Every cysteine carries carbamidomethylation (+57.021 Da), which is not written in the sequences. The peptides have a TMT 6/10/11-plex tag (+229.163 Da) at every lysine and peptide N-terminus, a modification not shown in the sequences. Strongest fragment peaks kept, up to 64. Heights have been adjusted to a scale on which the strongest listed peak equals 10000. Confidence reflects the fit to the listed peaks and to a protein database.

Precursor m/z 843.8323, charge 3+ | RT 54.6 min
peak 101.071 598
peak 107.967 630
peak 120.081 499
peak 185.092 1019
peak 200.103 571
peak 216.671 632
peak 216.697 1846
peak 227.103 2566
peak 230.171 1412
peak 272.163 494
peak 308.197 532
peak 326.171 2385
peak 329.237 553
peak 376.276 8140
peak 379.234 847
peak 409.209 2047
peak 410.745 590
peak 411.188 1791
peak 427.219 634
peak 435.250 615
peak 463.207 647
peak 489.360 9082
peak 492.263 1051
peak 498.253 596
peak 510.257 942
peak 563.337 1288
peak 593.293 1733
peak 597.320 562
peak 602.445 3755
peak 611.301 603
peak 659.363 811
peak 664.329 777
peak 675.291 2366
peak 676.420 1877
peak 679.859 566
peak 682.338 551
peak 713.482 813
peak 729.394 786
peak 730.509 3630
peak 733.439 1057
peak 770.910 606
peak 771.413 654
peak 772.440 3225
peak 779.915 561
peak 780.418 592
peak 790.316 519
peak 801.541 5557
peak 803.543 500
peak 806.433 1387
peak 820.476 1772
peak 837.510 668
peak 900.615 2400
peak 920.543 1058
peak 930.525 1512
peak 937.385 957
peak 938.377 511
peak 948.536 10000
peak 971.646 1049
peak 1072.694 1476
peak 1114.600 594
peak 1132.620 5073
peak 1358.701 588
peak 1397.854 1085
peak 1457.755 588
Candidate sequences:
* VSFLGSQPSPEVTAVAQLLK [99%]
Mods: only the fixed ones | Molecular formula: C110[13C]8H195N25[15N]2O33 | Protein match: COMM domain-containing protein 5 (Commd5, Q9ERR2) | Protein's organism: Rattus norvegicus | Precursor neutral mass: 2528.475 Da | Order not shown by the fragments: S2-F3, P8-S9, P10-E11
Peak assignments:
376.276: y1
489.360: y2
602.445: y3
730.509: y4
801.541: y5
900.615: y6
971.646: y7
1072.694: y8
1397.854: y11
329.237: b1
563.337: b3
676.420: b4
733.439: b5
820.476: b6
948.536: b7
1132.620: b9
1358.701: b11
713.482: y4-NH3
930.525: b7-H2O
1114.600: b9-H2O
920.543: a7
185.092: int(PS)
200.103: int(AQ)
227.103: int(PE)
272.163: int(VTA)
326.171: int(PEV)
411.188: int(PSPE)
427.219: int(PEVT)
498.253: int(PEVTA)
510.257: int(PSPEV)
597.320: int(PEVTAV)
611.301: int(PSPEVT)
101.071: imm. Q
120.081: imm. F
230.171: cleaved tag

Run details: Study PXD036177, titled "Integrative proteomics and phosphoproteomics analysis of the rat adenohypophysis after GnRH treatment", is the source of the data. The sample material stems from Rattus norvegicus. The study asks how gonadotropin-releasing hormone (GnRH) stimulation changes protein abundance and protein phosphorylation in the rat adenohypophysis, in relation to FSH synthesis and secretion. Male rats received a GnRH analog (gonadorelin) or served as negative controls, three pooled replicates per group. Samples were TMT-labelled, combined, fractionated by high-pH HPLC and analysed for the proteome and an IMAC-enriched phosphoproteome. Sample conditions: material: adenohypophysis; multiplexed conditions: negative control and GnRH (gonadorelin) treated. Digestion enzyme: trypsin. Run on Q Exactive HF, fragmented with HCD.